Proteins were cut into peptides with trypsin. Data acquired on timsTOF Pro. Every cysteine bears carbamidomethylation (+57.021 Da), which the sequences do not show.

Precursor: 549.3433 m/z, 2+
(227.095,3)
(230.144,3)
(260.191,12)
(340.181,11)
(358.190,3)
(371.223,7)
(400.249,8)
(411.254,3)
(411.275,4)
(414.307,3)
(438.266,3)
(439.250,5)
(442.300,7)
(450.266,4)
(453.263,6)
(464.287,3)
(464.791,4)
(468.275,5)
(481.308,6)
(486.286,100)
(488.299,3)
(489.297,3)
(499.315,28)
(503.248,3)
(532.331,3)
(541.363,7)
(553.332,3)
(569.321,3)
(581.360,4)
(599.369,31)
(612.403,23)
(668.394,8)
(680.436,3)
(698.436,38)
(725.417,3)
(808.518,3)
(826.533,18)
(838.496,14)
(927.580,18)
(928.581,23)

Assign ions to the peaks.
y2 +LK = 260.191; y4 +PE = 486.286; y5 +I = 599.369; y6 +V = 698.436; y7 +K = 826.533; y8 +T = 927.580; y8++ = 464.287; b4 = 400.249; b5 +V = 499.315; b6 +I = 612.403; b8 +PE = 838.496; y3-H2O = 371.223; y4-H2O = 468.275; y5-H2O = 581.360; y6-H2O = 680.436; y7-H2O = 808.518; b5-H2O = 481.308; int IPE = 340.181; int VIPE = 439.250; int TKVI = 442.300; int IPEL = 453.263

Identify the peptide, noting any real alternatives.
AVTKVIPELK
Confidence: 99%